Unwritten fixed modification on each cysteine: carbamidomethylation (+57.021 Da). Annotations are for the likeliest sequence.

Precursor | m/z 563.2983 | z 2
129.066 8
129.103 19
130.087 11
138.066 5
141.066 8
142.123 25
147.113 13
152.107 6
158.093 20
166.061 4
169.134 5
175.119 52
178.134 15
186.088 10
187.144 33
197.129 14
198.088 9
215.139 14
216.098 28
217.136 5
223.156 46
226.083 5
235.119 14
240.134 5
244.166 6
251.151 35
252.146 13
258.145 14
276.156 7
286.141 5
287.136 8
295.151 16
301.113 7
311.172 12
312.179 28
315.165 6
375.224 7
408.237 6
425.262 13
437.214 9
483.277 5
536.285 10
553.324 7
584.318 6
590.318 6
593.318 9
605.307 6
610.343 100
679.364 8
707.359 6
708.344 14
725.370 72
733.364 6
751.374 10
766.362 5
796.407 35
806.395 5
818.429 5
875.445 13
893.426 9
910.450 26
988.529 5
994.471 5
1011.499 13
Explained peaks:
147.113  y1+ +K
276.156  y2+ +E
375.224  y3+ +V
590.318  y5+ +SQ
818.429  y7+ +EV
875.445  y8+ +G
988.529  y9+ +L
251.151  b2+ +HL
437.214  b4+ +GE
536.285  b5+ +V
751.374  b7+ +SQ
129.103  y1-H2O+
130.087  y1-NH3+
258.145  y2-H2O+
605.307  b6-H2O+
733.364  b7-H2O+
223.156  a2+
286.141  internal-GEV
315.165  internal-VSQ
Best match: HLGEVSQVEK (0.99)
Modified residues: none | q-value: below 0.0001 | From protein: Chemotaxis protein CheA (cheA, B4EYQ3) | Protein positions: 210-219 | Protein's organism: Proteus mirabilis | Neutral mass: 1124.582 Da

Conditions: The study's record names Candida albicans and Proteus mirabilis HI4320. Experimental condition: strain: HI4320; medium: KBM cell culture medium; treatment: none (unconditioned medium); time: 5 h. Protein digestion was performed with trypsin. The peptides were measured on Q Exactive HF.